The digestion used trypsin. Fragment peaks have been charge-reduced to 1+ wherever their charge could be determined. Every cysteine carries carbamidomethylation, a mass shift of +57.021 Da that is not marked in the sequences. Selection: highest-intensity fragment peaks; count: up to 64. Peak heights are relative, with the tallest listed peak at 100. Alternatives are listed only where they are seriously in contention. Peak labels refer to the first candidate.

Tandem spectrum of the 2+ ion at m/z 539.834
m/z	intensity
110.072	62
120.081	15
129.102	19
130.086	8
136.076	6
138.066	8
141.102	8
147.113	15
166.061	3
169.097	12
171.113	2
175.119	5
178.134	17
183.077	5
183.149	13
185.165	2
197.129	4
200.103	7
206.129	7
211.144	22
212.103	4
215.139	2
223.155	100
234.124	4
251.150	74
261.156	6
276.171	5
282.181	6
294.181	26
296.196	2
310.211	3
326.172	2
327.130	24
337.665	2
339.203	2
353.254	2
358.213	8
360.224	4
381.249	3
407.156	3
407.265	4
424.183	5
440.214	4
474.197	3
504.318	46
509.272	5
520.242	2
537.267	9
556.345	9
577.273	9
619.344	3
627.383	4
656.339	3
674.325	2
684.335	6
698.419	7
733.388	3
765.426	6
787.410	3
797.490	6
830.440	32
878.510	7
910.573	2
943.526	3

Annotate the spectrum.
147.113 is y1 +K, 261.156 is y2 +N, 360.224 is y3 +V, 556.345 is y5 +PV, 627.383 is y6 +A, 698.419 is y7 +A, 797.490 is y8 +V, 910.573 is y9 +L, 504.318 is y10(2+) +P, 169.097 is b2 +AP, 282.181 is b3 +L, 381.249 is b4 +V, 129.102 is y1-18, 130.086 is y1-17, 141.102 is a2, 353.254 is a4

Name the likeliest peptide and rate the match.
APLVAAPVVNK, near certain

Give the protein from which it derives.
ATP synthase subunit beta (LOC118268182, A0A9R0D312, Spodoptera frugiperda), residues 24 to 34 (shared; other genes: 1).

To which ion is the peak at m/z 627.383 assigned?
The ion y6 accounts for m/z 627.383: the last 6 residues (APVVNK), charge 1+.